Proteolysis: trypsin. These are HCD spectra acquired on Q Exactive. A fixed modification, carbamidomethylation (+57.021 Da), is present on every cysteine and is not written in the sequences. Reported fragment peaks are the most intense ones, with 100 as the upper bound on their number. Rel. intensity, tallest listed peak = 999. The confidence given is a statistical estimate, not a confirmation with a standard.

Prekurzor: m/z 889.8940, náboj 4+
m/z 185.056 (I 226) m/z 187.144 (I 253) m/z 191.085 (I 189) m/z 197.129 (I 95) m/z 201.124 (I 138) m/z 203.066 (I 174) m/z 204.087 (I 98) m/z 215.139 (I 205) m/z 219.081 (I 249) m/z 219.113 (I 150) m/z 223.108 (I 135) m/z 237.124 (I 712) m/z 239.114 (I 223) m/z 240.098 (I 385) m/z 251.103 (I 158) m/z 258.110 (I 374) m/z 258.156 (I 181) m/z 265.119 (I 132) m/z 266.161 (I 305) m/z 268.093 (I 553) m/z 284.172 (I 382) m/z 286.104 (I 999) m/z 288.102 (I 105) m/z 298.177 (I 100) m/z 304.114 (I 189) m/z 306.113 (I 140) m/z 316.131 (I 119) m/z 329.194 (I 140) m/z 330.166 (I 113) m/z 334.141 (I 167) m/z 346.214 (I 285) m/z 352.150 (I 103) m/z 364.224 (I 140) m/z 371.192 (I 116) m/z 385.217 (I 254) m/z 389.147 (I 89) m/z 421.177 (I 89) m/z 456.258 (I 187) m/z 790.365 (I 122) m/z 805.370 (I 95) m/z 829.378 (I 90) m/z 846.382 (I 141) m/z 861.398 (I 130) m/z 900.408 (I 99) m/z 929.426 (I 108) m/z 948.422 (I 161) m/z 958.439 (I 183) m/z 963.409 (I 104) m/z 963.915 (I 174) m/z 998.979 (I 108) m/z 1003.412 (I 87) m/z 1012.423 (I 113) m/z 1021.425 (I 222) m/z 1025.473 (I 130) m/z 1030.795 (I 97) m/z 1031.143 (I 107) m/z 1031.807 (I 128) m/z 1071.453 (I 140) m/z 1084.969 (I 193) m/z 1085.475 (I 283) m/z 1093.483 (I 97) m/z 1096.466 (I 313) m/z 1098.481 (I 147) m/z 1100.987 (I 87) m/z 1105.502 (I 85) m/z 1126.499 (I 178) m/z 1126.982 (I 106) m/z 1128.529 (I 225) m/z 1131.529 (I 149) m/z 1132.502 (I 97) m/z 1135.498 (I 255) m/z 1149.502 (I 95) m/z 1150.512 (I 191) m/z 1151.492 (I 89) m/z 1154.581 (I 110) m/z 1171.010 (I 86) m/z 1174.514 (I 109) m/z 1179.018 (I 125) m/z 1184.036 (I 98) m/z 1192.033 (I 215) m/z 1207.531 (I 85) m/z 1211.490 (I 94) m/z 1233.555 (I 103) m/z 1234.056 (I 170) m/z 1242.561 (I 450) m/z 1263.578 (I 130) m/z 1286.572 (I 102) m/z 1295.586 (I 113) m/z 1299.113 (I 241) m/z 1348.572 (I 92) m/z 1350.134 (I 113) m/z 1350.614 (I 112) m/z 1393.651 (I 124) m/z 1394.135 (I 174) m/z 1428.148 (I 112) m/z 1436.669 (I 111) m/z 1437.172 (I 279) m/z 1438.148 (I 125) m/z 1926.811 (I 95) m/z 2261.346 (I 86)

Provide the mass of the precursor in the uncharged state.
3555.547 Da, i.e. (m/z − 1.00728) × 4.

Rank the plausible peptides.
DSTYSMSSTLTLTKDEYERHN[Deamidated]SYTCEATHK
Confidence: 0.95

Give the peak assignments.
284.172 y2, 385.217 y3, 456.258 y4, 846.382 y7, 1096.466 y9, 1211.490 y10, 1348.572 y11, 963.409 y15 2+, 1084.969 y17 2+, 1135.498 y18 2+, 1192.033 y19 2+, 1242.561 y20 2+, 1299.113 y21 2+, 1436.669 y24 2+, 1030.795 y26 3+, 203.066 b2, 304.114 b3, 1174.514 b11, 266.161 y2-H2O, 1012.423 y16-NH3 2+, 1126.499 y18-H2O 2+, 1126.982 y18-NH3 2+, 1233.555 y20-H2O 2+, 1234.056 y20-NH3 2+, 1428.148 y24-NH3 2+, 185.056 b2-H2O, 286.104 b3-H2O, 288.102 internal-SMS-H2O, 306.113 internal-SMS, 334.141 internal-STY-H2O, 352.150 internal-STY, 963.915 y15 2+ isotope, 1085.475 y17 2+ isotope, 1437.172 y24 2+ isotope